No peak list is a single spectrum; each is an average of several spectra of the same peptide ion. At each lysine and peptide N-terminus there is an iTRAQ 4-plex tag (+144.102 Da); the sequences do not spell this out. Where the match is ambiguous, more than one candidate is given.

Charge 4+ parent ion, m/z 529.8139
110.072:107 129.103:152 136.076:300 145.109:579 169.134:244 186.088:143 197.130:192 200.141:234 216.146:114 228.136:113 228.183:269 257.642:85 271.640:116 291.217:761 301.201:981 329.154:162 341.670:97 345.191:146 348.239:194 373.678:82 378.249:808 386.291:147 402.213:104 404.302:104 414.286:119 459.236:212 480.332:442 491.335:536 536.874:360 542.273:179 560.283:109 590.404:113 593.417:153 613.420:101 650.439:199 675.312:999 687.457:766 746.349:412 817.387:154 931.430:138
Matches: {"AEGGTDAANLLKPVLSK": "high"}
Formula: C85[13C]9H162N23[15N]3O28 | Cleavages seen: 16 of 16
Marked peaks:
291.217	y1+ +K
378.249	y2+ +S
491.335	y3+ +L
590.404	y4+ +V
687.457	y5+ +P
480.332	y6++ +K
536.874	y7++ +L
593.417	y8++ +L
650.439	y9++ +N
216.146	b1+ +A
345.191	b2+ +E
402.213	b3+ +G
459.236	b4+ +G
560.283	b5+ +T
675.312	b6+ +D
746.349	b7+ +A
817.387	b8+ +A
931.430	b9+ +N
542.273	b5-H2O+
169.134	internal PV-CO
186.088	internal AN
197.130	internal PV
200.141	internal NL-CO
228.136	internal NL
386.291	internal LK
613.420	internal NLLK
145.109	tag ion

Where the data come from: Sample origin: Plasmodium falciparum. Ion dissociation was performed by HCD.